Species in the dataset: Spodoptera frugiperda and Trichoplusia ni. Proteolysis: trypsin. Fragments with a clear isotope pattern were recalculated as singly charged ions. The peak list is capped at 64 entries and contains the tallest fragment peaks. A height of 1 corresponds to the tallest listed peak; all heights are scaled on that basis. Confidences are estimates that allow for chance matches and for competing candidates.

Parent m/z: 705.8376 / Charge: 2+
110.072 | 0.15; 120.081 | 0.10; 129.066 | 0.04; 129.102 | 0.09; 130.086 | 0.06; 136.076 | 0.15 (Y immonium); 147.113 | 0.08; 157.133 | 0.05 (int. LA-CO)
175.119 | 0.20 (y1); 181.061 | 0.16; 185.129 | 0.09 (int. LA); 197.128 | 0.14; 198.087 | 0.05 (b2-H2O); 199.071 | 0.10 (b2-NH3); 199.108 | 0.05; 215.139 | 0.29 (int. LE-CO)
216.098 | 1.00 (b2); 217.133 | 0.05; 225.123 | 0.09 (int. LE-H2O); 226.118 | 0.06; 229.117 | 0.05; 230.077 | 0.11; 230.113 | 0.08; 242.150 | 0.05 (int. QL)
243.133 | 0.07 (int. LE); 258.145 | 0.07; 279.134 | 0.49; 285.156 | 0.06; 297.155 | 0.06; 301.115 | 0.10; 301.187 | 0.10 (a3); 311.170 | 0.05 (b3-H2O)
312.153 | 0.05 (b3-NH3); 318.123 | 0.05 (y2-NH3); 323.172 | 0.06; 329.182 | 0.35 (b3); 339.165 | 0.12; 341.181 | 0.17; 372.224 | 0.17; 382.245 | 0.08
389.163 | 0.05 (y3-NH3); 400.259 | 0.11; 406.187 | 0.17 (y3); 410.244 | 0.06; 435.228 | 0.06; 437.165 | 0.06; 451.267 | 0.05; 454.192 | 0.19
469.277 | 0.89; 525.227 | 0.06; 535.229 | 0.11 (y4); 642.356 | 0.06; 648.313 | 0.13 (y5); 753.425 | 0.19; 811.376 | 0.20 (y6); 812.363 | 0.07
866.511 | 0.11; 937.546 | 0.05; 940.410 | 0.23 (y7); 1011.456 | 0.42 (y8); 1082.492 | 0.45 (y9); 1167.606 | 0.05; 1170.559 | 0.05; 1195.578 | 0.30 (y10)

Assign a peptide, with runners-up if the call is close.
SQLAAEYLEAC(+57.02)R - 0.99

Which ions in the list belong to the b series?
b2 and b3.

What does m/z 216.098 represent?
m/z 216.098 is assigned as b2, that is, the first 2 residues (SQ), charge 1+.